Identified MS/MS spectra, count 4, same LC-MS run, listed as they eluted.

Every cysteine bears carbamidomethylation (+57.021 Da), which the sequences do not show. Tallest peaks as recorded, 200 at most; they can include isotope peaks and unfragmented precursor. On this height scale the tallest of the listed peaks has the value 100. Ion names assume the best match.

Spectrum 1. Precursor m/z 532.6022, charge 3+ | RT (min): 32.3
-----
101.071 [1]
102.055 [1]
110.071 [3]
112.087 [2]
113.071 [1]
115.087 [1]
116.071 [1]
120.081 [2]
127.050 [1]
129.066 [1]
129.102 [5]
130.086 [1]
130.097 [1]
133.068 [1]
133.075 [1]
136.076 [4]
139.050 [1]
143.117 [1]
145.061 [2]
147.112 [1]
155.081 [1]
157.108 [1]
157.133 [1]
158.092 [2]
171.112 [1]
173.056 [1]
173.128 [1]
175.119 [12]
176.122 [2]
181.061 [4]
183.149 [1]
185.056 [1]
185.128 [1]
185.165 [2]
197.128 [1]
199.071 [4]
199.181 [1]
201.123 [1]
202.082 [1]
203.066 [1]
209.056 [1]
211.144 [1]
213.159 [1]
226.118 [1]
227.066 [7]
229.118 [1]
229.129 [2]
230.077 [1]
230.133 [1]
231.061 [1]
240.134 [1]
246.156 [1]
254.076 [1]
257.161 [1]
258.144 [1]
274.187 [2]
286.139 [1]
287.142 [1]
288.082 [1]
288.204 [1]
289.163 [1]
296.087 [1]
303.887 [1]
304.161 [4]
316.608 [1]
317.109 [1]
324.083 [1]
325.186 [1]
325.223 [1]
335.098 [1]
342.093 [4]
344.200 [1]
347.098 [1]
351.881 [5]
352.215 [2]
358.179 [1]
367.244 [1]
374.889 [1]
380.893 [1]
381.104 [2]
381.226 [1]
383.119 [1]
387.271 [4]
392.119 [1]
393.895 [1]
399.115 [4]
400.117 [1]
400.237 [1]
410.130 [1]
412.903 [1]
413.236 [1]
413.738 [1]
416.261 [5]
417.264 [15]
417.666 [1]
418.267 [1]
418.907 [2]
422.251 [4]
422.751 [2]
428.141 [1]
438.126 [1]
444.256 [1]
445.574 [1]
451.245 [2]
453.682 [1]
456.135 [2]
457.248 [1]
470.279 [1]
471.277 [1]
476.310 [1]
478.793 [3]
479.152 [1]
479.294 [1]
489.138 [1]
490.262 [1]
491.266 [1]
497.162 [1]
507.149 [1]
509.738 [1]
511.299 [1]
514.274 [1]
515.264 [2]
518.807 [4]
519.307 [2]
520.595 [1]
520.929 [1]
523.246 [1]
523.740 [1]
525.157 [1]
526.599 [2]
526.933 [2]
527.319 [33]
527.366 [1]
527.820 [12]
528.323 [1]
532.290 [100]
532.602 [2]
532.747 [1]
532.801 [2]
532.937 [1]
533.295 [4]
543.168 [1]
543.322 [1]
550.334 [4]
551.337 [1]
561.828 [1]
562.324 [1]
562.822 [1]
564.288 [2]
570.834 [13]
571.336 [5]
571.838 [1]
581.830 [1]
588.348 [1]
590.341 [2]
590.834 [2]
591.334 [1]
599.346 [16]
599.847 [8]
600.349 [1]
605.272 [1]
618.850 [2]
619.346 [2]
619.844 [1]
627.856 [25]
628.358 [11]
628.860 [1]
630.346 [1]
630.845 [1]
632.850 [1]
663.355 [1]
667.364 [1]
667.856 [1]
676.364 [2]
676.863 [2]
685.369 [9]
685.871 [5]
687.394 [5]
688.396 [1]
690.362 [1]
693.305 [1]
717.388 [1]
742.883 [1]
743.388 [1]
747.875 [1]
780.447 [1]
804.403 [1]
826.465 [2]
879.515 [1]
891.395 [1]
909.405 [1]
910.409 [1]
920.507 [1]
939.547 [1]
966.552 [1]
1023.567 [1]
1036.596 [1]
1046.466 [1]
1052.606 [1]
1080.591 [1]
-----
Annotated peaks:
mz,ion
175.119,y1 +R
274.187,y2 +V
387.271,y3 +L
550.334,y4 +Y
687.394,y5 +H
344.200,y5++
422.251,y6++ +R
478.793,y7++ +I
527.319,y8++ +P
570.834,y9++ +S
599.346,y10++ +G
627.856,y11++ +G
418.907,y11+++
685.369,y12++ +D
457.248,y12+++
742.883,y13++ +D
227.066,b2 +[Gln->pyro-Glu]-QD
342.093,b3 +D
399.115,b4 +G
456.135,b5 +G
543.168,b6 +S
909.405,b9 +PIR
1046.466,b10 +H
523.740,b10++
605.272,b11++ +Y
157.108,y1-H2O
158.092,y1-NH3
257.161,y2-NH3
826.465,y6-NH3
413.738,y6-NH3++
939.547,y7-NH3
470.279,y7-NH3++
1036.596,y8-NH3
518.807,y8-NH3++
561.828,y9-H2O++
562.324,y9-NH3++
590.341,y10-H2O++
590.834,y10-NH3++
618.850,y11-H2O++
676.364,y12-H2O++
209.056,b2-H2O
324.083,b3-H2O
381.104,b4-H2O
438.126,b5-H2O
525.157,b6-H2O
891.395,b9-H2O
199.071,a2
428.141,a5
526.599,parent-H2O+++
532.602,parent+++
127.050,internal-GS-H2O
145.061,internal-GS
173.056,internal-DG
183.149,internal-PI-CO
185.165,internal-LV-CO
202.082,internal-GGS
203.066,internal-DD-CO
211.144,internal-PI
213.159,internal-LV
230.077,internal-DGG
231.061,internal-DD
288.082,internal-DDG
317.109,internal-DGGS
367.244,internal-PIR
667.364,internal-PIRHY
780.447,internal-PIRHYL
101.071,imm Q
110.071,imm H
112.087,imm R-NH3
136.076,imm Y
176.122,y1 isotope
400.117,b4 isotope
422.751,y6++ isotope
479.294,y7++ isotope
519.307,y8-NH3++ isotope
526.933,parent-H2O+++ isotope
527.820,y8++ isotope
528.323,y8++ 2nd isotope
532.937,parent+++ isotope
551.337,y4 isotope
562.822,y9-NH3++ isotope
571.336,y9++ isotope
571.838,y9++ 2nd isotope
591.334,y10-NH3++ isotope
599.847,y10++ isotope
600.349,y10++ 2nd isotope
619.346,y11-H2O++ isotope
619.844,y11-H2O++ 2nd isotope
628.358,y11++ isotope
628.860,y11++ 2nd isotope
676.863,y12-H2O++ isotope
685.871,y12++ isotope
688.396,y5 isotope
743.388,y13++ isotope
910.409,b9 isotope
Rank 1: [Gln->pyro-Glu]-QDDGGSPIRHYLVR (99%)
Chemical formula: C69H106N22O22; Calculated mass: 1594.7852 Da; Error: -0.3 ppm; Matched intensity: 57%; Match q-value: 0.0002; Protein's organism: Homo sapiens; Order taken from the database: none

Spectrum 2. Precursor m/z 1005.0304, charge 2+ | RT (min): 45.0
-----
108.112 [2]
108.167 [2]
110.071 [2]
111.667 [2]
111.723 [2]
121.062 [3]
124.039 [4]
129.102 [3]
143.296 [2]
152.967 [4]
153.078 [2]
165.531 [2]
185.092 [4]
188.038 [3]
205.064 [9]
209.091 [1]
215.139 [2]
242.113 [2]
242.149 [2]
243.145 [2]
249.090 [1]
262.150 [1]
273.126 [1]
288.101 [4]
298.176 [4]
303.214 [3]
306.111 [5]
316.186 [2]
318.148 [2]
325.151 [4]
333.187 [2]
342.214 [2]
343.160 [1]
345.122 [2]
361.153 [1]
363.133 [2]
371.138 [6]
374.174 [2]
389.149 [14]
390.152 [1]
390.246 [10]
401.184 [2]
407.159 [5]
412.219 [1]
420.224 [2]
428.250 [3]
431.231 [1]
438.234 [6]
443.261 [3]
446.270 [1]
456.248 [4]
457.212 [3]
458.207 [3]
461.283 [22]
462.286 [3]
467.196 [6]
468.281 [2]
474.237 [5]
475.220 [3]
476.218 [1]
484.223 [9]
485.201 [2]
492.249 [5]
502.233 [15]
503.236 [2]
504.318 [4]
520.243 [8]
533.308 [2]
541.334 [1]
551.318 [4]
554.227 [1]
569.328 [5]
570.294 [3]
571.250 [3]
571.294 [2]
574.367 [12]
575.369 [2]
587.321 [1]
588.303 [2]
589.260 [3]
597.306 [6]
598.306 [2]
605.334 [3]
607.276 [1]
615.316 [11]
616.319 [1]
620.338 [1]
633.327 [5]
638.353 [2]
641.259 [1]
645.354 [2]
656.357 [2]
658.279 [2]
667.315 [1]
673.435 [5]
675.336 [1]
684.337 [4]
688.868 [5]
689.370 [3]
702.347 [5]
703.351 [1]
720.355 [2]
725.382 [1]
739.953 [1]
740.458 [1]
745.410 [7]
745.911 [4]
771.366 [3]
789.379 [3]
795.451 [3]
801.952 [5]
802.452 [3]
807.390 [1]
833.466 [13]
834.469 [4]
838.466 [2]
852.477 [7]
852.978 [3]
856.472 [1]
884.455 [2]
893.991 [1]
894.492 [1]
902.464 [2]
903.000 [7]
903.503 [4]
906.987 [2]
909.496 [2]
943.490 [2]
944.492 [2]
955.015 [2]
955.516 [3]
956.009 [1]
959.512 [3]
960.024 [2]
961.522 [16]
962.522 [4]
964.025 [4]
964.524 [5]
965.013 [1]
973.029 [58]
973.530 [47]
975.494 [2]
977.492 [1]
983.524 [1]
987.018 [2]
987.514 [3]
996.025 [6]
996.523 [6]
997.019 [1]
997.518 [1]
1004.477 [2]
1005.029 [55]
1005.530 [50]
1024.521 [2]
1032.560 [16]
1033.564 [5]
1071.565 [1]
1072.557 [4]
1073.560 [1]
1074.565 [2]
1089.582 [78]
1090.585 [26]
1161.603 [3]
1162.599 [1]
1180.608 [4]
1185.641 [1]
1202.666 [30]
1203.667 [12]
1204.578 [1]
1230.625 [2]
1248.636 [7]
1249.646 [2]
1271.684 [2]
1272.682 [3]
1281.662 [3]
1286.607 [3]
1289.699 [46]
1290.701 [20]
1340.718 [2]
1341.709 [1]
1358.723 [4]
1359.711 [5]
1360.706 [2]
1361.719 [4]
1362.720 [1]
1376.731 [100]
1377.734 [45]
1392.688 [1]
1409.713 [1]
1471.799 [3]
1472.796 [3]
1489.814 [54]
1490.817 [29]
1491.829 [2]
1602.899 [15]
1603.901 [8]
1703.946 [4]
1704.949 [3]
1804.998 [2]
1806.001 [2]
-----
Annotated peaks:
mz,ion
303.214,y2 +RK
390.246,y3 +S
461.283,y4 +A
574.367,y5 +I
673.435,y6 +V
833.466,y7 +C
961.522,y8 +Q
1032.560,y9 +A
1089.582,y10 +G
1202.666,y11 +L
1289.699,y12 +S
645.354,y12++
1376.731,y13 +S
688.868,y13++
1489.814,y14 +L
745.410,y14++
1602.899,y15 +L
801.952,y15++
1703.946,y16 +T
852.477,y16++
1804.998,y17 +T
903.000,y17++
205.064,b2 +GM[Oxidation]
306.111,b3 +T
407.159,b4 +T
520.243,b5 +L
633.327,b6 +L
720.355,b7 +S
807.390,b8 +S
977.492,b10 +LG
129.102,y1-H2O
944.492,y8-NH3
1071.565,y10-H2O
1072.557,y10-NH3
1185.641,y11-NH3
1271.684,y12-H2O
1272.682,y12-NH3
1358.723,y13-H2O
1359.711,y13-NH3
1471.799,y14-H2O
893.991,y17-H2O++
242.113,b3-CH4SO
288.101,b3-H2O
343.160,b4-CH4SO
389.149,b4-H2O
456.248,b5-CH4SO
502.233,b5-H2O
569.328,b6-CH4SO
615.316,b6-H2O
656.357,b7-CH4SO
702.347,b7-H2O
789.379,b8-H2O
856.472,b9-CH4SO
902.464,b9-H2O
492.249,a5
605.334,a6
973.029,parent-CH4SO++
996.025,parent-H2O++
1005.029,parent++
215.139,internal-TL
242.149,internal-LGA
249.090,internal-M[Oxidation]T
298.176,internal-TTL-H2O
316.186,internal-TTL
390.152,b4-H2O isotope
462.286,y4 isotope
503.236,b5-H2O isotope
575.369,y5 isotope
616.319,b6-H2O isotope
689.370,y13++ isotope
703.351,b7-H2O isotope
745.911,y14++ isotope
802.452,y15++ isotope
834.469,y7 isotope
852.978,y16++ isotope
894.492,y17-H2O++ isotope
903.503,y17++ isotope
962.522,y8 isotope
973.530,parent-CH4SO++ isotope
996.523,parent-H2O++ isotope
997.019,parent-H2O++ 2nd isotope
997.518,parent-H2O++ 3rd isotope
1005.530,parent++ isotope
1033.564,y9 isotope
1073.560,y10-NH3 isotope
1090.585,y10 isotope
1203.667,y11 isotope
1290.701,y12 isotope
1360.706,y13-NH3 isotope
1377.734,y13 isotope
1472.796,y14-H2O isotope
1490.817,y14 isotope
1491.829,y14 2nd isotope
1603.901,y15 isotope
1704.949,y16 isotope
1806.001,y17 isotope
Rank 1: GM[Oxidation]TTLLSSLGAQCVIASRK (99%)
Chemical formula: C83H149N25O28S2; Calculated mass: 2008.0445 Da; Error: +0.9 ppm; Matched intensity: 80%; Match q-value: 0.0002; Protein's organism: Homo sapiens; Order taken from the database: G1-M2, R18-K19

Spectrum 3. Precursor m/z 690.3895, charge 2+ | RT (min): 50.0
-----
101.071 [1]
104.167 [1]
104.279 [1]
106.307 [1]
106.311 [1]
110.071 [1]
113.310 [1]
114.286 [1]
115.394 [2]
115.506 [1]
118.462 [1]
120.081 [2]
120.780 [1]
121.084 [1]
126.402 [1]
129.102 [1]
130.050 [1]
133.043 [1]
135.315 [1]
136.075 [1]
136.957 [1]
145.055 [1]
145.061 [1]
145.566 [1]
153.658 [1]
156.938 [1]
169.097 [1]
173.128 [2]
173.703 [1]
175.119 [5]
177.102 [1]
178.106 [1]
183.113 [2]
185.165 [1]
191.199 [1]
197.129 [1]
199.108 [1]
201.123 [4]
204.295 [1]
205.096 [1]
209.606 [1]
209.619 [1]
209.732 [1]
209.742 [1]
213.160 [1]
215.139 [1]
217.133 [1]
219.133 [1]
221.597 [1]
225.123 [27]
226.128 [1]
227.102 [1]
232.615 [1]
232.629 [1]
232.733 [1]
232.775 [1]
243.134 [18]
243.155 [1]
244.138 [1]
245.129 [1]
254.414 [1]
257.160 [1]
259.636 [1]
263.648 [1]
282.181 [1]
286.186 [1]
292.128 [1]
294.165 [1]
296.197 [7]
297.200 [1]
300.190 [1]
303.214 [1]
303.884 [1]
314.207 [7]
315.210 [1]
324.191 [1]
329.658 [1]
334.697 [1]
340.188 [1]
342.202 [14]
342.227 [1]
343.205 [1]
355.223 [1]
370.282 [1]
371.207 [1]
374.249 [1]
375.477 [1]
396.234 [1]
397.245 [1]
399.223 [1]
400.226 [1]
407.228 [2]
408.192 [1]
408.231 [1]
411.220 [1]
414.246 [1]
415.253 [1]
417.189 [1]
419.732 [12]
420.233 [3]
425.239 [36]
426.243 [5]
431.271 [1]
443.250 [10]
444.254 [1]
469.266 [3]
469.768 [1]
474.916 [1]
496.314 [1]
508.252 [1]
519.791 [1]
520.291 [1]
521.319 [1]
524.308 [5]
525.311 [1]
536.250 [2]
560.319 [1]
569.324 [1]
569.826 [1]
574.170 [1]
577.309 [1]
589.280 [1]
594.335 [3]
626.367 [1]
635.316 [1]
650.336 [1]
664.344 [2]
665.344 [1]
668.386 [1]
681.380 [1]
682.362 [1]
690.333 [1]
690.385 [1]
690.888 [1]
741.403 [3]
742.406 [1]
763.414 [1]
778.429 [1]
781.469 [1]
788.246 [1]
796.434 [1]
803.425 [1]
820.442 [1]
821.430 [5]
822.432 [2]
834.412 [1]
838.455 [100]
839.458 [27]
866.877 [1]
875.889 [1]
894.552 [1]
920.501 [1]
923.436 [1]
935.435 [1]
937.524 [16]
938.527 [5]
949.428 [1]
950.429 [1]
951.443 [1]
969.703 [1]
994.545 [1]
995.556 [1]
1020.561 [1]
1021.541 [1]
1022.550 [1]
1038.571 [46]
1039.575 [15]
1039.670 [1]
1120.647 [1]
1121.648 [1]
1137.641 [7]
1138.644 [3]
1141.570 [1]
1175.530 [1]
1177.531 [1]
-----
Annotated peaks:
mz,ion
175.119,y1 +R
303.214,y2 +K
431.271,y3 +Q
594.335,y4 +Y
741.403,y5 +F
371.207,y5++
838.455,y6 +P
419.732,y6++
937.524,y7 +V
469.266,y7++
1038.571,y8 +T
519.791,y8++
1137.641,y9 +V
569.324,y9++
130.050,b1 +[Acetyl]-S
243.134,b2 +L
342.202,b3 +V
443.250,b4 +T
286.186,y2-NH3
414.246,y3-NH3
577.309,y4-NH3
821.430,y6-NH3
411.220,y6-NH3++
920.501,y7-NH3
1020.561,y8-H2O
1021.541,y8-NH3
560.319,y9-H2O++
225.123,b2-H2O
324.191,b3-H2O
425.239,b4-H2O
524.308,b5-H2O
215.139,a2
314.207,a3
415.253,a4
681.380,parent-H2O++
690.385,parent++
173.128,internal-VT-CO
183.113,internal-VT-H2O
185.165,internal-LV-CO
197.129,internal-VP
201.123,internal-VT
213.160,internal-LV
217.133,internal-PF-CO
245.129,internal-PF
257.160,internal-QK
282.181,internal-VTV-H2O
292.128,internal-YQ
300.190,internal-VTV
397.245,internal-VTVP
408.192,internal-PFY
536.250,internal-PFYQ
664.344,internal-PFYQK
101.071,imm Q
120.081,imm F
136.075,imm Y
121.084,imm F isotope
226.128,b2-H2O isotope
244.138,b2 isotope
315.210,a3 isotope
343.205,b3 isotope
420.233,y6++ isotope
426.243,b4-H2O isotope
444.254,b4 isotope
469.768,y7++ isotope
520.291,y8++ isotope
525.311,b5-H2O isotope
569.826,y9++ isotope
665.344,internal-PFYQK isotope
690.888,parent++ isotope
742.406,y5 isotope
822.432,y6-NH3 isotope
839.458,y6 isotope
938.527,y7 isotope
1022.550,y8-NH3 isotope
1039.575,y8 isotope
1138.644,y9 isotope
Rank 1: [Acetyl]-SLVTVPFYQKR (99%)
Chemical formula: C65H102N16O17; Calculated mass: 1378.7609 Da; Error: +2.6 ppm; Matched intensity: 91%; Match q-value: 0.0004; Protein's organism: Homo sapiens; Order taken from the database: none

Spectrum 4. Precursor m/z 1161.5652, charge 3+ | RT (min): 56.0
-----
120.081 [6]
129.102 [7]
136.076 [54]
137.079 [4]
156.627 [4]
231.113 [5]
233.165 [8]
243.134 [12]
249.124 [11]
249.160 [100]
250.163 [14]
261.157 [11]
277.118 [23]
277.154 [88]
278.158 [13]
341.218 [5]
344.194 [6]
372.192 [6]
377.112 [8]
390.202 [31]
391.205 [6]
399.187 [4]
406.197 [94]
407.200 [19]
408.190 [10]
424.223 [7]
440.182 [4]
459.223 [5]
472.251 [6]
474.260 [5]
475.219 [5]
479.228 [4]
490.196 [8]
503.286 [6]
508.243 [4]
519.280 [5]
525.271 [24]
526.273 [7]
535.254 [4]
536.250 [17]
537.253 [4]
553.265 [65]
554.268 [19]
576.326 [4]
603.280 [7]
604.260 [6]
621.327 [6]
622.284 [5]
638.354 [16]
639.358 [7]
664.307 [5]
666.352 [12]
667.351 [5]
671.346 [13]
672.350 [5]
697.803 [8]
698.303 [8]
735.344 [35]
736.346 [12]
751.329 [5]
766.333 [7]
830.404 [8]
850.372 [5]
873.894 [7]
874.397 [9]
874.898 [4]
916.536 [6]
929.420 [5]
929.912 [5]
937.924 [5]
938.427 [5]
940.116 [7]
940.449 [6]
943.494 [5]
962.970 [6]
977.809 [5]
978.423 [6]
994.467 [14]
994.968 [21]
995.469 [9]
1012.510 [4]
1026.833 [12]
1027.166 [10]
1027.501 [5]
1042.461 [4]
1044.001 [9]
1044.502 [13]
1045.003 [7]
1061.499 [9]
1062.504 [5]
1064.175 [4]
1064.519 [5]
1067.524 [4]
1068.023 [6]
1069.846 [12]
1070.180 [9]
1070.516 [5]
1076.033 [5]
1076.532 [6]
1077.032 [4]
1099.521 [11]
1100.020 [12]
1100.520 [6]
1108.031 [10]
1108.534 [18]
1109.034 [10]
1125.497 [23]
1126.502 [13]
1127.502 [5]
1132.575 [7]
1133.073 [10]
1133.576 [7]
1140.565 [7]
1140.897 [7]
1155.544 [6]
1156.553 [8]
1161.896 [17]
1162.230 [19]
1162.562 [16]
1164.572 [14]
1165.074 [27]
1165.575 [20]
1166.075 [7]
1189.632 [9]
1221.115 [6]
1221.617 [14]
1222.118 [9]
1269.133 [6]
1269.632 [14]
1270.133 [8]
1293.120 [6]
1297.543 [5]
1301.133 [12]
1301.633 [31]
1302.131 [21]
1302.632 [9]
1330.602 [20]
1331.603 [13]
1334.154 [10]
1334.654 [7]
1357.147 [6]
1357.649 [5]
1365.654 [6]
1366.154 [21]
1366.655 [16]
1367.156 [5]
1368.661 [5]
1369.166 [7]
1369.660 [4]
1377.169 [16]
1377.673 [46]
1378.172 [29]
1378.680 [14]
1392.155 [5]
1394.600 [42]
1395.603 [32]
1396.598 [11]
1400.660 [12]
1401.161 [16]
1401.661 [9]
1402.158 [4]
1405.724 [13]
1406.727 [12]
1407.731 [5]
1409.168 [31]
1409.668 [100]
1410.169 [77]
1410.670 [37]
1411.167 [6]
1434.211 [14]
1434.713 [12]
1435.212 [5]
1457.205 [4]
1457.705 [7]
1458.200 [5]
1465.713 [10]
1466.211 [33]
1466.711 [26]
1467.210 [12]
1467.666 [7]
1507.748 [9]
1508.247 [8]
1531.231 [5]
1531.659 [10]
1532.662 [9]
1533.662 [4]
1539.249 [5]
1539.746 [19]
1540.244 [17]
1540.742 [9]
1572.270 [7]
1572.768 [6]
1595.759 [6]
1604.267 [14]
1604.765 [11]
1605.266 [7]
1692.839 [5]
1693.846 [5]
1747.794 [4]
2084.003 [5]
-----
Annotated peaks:
mz,ion
261.157,y2 +NK
408.190,y3 +M[Oxidation]
479.228,y4 +A
536.250,y5 +G
664.307,y6 +Q
735.344,y7 +A
850.372,y8 +D
978.423,y10 +GA
1125.497,y11 +F
1297.543,y13 +GD
1394.600,y14 +P
697.803,y14++
1531.659,y15 +H
766.333,y15++
873.894,y17++ +SK
937.924,y18++ +Q
994.467,y19++ +L
1044.001,y20++ +V
1108.031,y21++ +Q
1164.572,y22++ +I
1221.115,y23++ +I
1301.133,y24++ +C
1365.654,y25++ +E
1409.168,y26++ +S
1465.713,y27++ +I
1539.249,y28++ +F
277.154,b2 +YL
406.197,b3 +E
553.265,b4 +F
666.352,b5 +I
1042.461,b8 +SEC
1155.544,b9 +I
129.102,y1-H2O
344.194,y3-CH4SO
472.251,y5-CH4SO
671.346,y7-CH4SO
1061.499,y11-CH4SO
1330.602,y14-CH4SO
1467.666,y15-CH4SO
1595.759,y16-CH4SO
929.420,y18-NH3++
1076.033,y21-CH4SO++
1099.521,y21-NH3++
1132.575,y22-CH4SO++
1269.133,y24-CH4SO++
1357.147,y25-NH3++
1377.169,y26-CH4SO++
1400.660,y26-NH3++
1457.205,y27-NH3++
535.254,b4-H2O
1366.154,b24-NH3++
249.160,a2
525.271,a4
638.354,a5
243.134,internal-LE
249.124,internal-EF-CO
277.118,internal-EF
341.218,internal-IQV
372.192,internal-LEF-H2O
377.112,internal-SEC
390.202,internal-LEF
490.196,internal-ISEC
503.286,internal-LEFI
120.081,imm F
136.076,imm Y
137.079,imm Y isotope
250.163,a2 isotope
278.158,b2 isotope
391.205,internal-LEF isotope
407.200,b3 isotope
526.273,a4 isotope
537.253,y5 isotope
554.268,b4 isotope
639.358,a5 isotope
667.351,b5 isotope
672.350,y7-CH4SO isotope
698.303,y14++ isotope
736.346,y7 isotope
874.397,y17++ isotope
874.898,y17++ 2nd isotope
938.427,y18++ isotope
994.968,y19++ isotope
995.469,y19++ 2nd isotope
1044.502,y20++ isotope
1045.003,y20++ 2nd isotope
1062.504,y11-CH4SO isotope
1076.532,y21-CH4SO++ isotope
1077.032,y21-CH4SO++ 2nd isotope
1100.020,y21-NH3++ isotope
1100.520,y21-NH3++ 2nd isotope
1108.534,y21++ isotope
1109.034,y21++ 2nd isotope
1126.502,y11 isotope
1127.502,y11 2nd isotope
1133.073,y22-CH4SO++ isotope
1133.576,y22-CH4SO++ 2nd isotope
1156.553,b9 isotope
1165.074,y22++ isotope
1165.575,y22++ 2nd isotope
1166.075,y22++ 3rd isotope
1221.617,y23++ isotope
1222.118,y23++ 2nd isotope
1269.632,y24-CH4SO++ isotope
1270.133,y24-CH4SO++ 2nd isotope
1301.633,y24++ isotope
1302.131,y24++ 2nd isotope
1302.632,y24++ 3rd isotope
1331.603,y14-CH4SO isotope
1357.649,y25-NH3++ isotope
1366.655,b24-NH3++ isotope
1367.156,b24-NH3++ 2nd isotope
1377.673,y26-CH4SO++ isotope
1378.172,y26-CH4SO++ 2nd isotope
1378.680,y26-CH4SO++ 3rd isotope
1395.603,y14 isotope
1396.598,y14 2nd isotope
1401.161,y26-NH3++ isotope
1401.661,y26-NH3++ 2nd isotope
1402.158,y26-NH3++ 3rd isotope
1409.668,y26++ isotope
1410.169,y26++ 2nd isotope
1410.670,y26++ 3rd isotope
1457.705,y27-NH3++ isotope
1458.200,y27-NH3++ 2nd isotope
1466.211,y27++ isotope
1466.711,y27++ 2nd isotope
1467.210,y27++ 3rd isotope
1532.662,y15 isotope
1533.662,y15 2nd isotope
Rank 1: YLEFISECIIQVLQSKHPGDFGADAQGAM[Oxidation]NK (99%)
Chemical formula: C153H236N40O49S2; Calculated mass: 3481.6646 Da; Error: +2.6 ppm; Matched intensity: 79%; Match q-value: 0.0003; Protein's organism: Homo sapiens; Order taken from the database: Y1-L2, S15-K16, G19-D20, G22-A23, N30-K31

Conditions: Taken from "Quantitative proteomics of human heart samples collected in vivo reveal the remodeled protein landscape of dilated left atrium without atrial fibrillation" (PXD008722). The sample originates from Homo sapiens. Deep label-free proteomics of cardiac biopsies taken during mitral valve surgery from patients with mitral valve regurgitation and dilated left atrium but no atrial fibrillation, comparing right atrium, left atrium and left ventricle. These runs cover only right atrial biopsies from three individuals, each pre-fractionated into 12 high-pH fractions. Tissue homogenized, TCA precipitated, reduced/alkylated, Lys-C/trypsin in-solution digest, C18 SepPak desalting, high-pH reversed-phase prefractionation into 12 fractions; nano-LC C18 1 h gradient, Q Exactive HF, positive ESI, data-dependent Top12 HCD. Sample details: material: right atrium biopsy; clinical group: mitral valve regurgitation; fraction: 7. The protease here was trypsin. Fragmentation was carried out by HCD.